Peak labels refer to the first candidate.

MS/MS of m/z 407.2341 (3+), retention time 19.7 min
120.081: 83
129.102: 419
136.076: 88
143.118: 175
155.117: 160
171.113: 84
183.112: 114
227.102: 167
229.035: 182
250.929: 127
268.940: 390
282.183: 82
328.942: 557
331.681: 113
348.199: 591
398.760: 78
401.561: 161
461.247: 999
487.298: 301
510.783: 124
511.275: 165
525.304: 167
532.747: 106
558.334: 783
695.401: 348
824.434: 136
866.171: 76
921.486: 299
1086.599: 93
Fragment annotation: 487.298 [y4], 558.334 [y5], 695.401 [y6], 348.199 [y6^2], 824.434 [y7], 921.486 [y8], 461.247 [y8^2], 510.783 [y9^2], 525.304 [b5], 331.681 [b6^2], 183.112 [b2-NH3], 282.183 [b3-NH3], 401.561 [p-NH3^3], 143.118 [internal AV-CO], 171.113 [internal AV], 227.102 [internal PE]
Best hit: KAVPEHAARLQ [high, 99%]
PTMs: none
Molecular formula: C53H90N18O15
Matched intensity: 65%
Bonds covered: 6 of 10
Protein's organism: Homo sapiens
Observed mass: 1218.680 Da
Termini: one end was not made by the enzyme
Residues the ladder does not order: K1-A2, A8-Q11

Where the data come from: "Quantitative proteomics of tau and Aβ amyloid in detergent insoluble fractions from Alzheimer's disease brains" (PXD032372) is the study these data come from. In terms of species, the sample is from Homo sapiens. Sample conditions: material: frontal cortex; clinical group: Alzheimer's disease. Protease: Lys-N. Recorded with HCD fragmentation (instrument: Orbitrap Eclipse).